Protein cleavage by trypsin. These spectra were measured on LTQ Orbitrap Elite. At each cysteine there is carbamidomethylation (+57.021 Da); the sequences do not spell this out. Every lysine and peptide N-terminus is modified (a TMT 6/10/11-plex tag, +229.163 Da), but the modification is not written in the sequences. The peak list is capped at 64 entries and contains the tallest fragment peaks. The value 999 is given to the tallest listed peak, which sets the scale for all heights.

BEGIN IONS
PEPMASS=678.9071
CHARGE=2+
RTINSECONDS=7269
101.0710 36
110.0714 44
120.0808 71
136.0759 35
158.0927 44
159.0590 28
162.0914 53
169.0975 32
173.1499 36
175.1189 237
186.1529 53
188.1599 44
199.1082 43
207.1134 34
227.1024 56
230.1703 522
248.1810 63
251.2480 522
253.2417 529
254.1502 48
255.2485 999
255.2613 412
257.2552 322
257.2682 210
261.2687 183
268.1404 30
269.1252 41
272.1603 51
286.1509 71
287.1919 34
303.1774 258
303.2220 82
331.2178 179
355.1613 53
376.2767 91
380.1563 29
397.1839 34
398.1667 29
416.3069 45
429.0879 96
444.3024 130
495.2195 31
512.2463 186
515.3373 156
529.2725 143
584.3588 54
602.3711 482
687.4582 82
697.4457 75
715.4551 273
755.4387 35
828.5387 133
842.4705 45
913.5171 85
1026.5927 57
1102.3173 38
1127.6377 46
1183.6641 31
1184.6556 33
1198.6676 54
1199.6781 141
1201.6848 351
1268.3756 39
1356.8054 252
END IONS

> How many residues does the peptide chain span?
10 residues in total.

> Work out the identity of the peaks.
ion	m/z
imm. Q	101.07
y1-NH3	158.09
y1	175.12
whole tag	230.17
int LAS-H2O	254.15
int LAS	272.16
y2-NH3	286.15
y2	303.18
a1	303.22
b1	331.22
int PEQ	355.16
a2	416.31
b2	444.30
y4-NH3	512.25
b3	515.34
y4	529.27
b4-H2O	584.36
b4	602.37
a5	687.46
b5-H2O	697.45
b5	715.46
y6	755.44
b6	828.54
y7	842.47
y8	913.52
y9	1026.59
p	1356.81

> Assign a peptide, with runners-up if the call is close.
TLASLLPEQR [0.99]